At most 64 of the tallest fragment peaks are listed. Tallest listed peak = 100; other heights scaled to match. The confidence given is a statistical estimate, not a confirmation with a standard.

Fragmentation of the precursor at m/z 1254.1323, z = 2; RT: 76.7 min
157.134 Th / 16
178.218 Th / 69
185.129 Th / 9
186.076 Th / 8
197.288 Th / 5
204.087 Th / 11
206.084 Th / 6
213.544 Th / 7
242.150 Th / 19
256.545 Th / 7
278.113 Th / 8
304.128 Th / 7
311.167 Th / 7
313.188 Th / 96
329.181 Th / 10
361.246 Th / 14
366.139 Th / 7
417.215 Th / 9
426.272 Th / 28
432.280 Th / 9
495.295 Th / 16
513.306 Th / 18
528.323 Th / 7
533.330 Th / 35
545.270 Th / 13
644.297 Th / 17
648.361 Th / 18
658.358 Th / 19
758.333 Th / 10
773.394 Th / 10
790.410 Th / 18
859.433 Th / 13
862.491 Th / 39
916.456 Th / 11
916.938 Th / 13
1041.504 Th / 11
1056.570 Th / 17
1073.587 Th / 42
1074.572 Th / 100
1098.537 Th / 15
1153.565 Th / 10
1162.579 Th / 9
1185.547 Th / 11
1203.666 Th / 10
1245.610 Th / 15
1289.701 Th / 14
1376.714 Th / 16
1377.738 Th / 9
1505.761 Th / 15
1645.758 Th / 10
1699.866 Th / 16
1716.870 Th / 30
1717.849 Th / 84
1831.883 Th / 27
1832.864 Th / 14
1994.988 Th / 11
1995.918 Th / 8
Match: AIQLSYNPDESSKPN[Deamidated]TIDTATLK (firm)
Modifications: deamidation on N15
Chemical formula: C108H175N27O41
Monoisotopic mass: 2506.2439 Da
Precursor error: +2.5 ppm
Cleavages seen: 15 of 22
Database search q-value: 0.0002
Observed mass: 2506.250 Da
Ions assigned: 157.13 = a2 | 185.13 = b2 | 242.15 = internal-IQ | 278.11 = internal-YN | 313.19 = b3 | 329.18 = internal-QLS | 361.25 = y3 | 426.27 = b4 | 432.28 = y4 | 495.30 = b5-H2O | 513.31 = b5 | 533.33 = y5 | 648.36 = y6 | 658.36 = b6-H2O | 773.39 = b7-NH3 | 790.41 = b7 | 859.43 = y16++ | 862.49 = y8 | 916.46 = y17++ | 1041.50 = y19++ | 1056.57 = y10-H2O | 1074.57 = y10 | 1153.57 = y21-NH3++ | 1245.61 = prec-NH3++ | 1289.70 = y12 | 1376.71 = y13 | 1505.76 = y14 | 1645.76 = b15 | 1699.87 = y16-H2O | 1717.85 = y16 | 1831.88 = y17 | 1994.99 = y18

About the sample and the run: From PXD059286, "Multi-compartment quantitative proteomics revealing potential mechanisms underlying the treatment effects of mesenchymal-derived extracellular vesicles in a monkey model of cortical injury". Sample species: Macaca mulatta. Recorded for this sample: material: depleted plasma; health: cortical injury of primary motor cortex; time: 14 days after injury (before second infusion). The proteins underwent trypsin digestion. Mass spectrometer: Orbitrap Fusion Lumos. Fragmentation method: HCD.